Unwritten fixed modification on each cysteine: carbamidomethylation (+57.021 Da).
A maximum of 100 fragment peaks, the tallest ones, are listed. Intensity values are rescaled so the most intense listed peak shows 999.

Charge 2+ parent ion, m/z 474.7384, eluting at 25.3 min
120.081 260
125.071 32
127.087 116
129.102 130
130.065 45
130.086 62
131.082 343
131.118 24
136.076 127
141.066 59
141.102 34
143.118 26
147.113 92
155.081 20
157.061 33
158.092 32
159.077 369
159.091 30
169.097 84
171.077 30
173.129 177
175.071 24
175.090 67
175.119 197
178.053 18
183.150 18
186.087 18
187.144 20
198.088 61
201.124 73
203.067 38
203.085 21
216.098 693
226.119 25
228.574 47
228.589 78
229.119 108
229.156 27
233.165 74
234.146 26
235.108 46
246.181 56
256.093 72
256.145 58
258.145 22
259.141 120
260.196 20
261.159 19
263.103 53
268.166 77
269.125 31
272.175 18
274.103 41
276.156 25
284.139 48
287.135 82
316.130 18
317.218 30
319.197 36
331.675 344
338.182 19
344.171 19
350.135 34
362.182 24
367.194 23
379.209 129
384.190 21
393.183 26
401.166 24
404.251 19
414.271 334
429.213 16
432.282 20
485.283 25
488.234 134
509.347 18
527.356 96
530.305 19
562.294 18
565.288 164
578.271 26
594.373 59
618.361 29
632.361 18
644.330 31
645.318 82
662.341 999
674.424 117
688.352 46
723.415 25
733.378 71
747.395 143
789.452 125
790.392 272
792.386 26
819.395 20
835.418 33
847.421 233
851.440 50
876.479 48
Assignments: y1 = 175.12, y3 = 379.21, y4 = 565.29, y5 = 662.34, y5++ = 331.68, y6 = 733.38, y6++ = 367.19, y8 = 847.42, b2 = 159.08, b3 = 216.10, b4 = 287.14, b5 = 384.19, y1-NH3 = 158.09, y3-NH3 = 362.18, y5-NH3 = 645.32, b2-H2O = 141.07, b3-H2O = 198.09, b4-H2O = 269.13, a2 = 131.08, a4 = 259.14, internal-AP-CO = 141.10, internal-AP = 169.10, internal-GGA = 186.09, internal-GAP = 226.12, internal-PW-CO = 256.15, internal-PW = 284.14, Imm-F = 120.08, Imm-W = 159.09
Top candidate: TGGAPWGFR 99%
Modifications: none
Formula: C44H61N13O11
Mass error: +0.9 ppm
Intensity explained: 54%
Protein: Synaptopodin-2 (SYNPO2, Q9UMS6)
Location: 12-20
Taxon: Homo sapiens
Precursor neutral mass: 947.462 Da
Residues whose order the peaks leave open: G7-F8

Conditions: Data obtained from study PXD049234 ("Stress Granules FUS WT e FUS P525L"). Sample origin: Homo sapiens. Experimental condition: material: stress granule immunoprecipitate; genotype: FUS wild type; treatment: anti-GFP pull-down (GFP-G3BP1); stress: sodium arsenite 0.5 mM. Enzyme used for proteolysis: trypsin. Acquisition details: instrument Orbitrap Exploris 480, fragmentation HCD.